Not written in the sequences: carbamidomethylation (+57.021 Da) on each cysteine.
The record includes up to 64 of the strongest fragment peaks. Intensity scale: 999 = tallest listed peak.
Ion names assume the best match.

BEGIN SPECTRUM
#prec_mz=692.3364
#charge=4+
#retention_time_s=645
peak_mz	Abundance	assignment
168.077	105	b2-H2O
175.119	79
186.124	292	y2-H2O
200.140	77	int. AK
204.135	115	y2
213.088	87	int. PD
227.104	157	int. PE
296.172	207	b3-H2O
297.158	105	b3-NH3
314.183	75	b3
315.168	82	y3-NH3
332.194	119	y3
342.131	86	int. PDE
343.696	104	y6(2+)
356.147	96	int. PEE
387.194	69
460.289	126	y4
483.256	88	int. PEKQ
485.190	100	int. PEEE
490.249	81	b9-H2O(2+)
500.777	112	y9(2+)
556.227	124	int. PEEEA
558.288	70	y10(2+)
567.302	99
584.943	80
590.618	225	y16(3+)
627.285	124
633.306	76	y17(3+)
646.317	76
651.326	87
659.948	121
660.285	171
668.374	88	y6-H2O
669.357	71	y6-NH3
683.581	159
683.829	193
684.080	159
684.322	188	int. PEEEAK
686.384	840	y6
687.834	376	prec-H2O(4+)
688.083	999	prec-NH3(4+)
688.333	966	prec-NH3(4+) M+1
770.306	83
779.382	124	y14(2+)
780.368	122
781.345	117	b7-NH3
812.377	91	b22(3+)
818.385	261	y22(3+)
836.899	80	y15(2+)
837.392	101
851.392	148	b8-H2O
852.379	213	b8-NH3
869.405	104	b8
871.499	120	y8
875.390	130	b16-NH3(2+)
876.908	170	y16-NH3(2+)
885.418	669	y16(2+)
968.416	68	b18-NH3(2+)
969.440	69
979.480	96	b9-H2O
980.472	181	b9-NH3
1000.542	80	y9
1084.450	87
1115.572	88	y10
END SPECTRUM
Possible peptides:
1. QGKPEEEAKPDEQGQDEGKPEKQGK (almost certain)
Mods: none | Matched intensity: 83% | Bonds covered: 12 of 24

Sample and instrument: Sampled organism(s): Mus musculus. Recorded for this sample: strain: C57; material: sensorimotor cortex homogenate; treatment: monomeric alpha-synuclein (control); time: 3 months post-injection; extract: phosphopeptide enrichment (PolyMAC). enzyme=trypsin. Instrument: Orbitrap Fusion Lumos, HCD.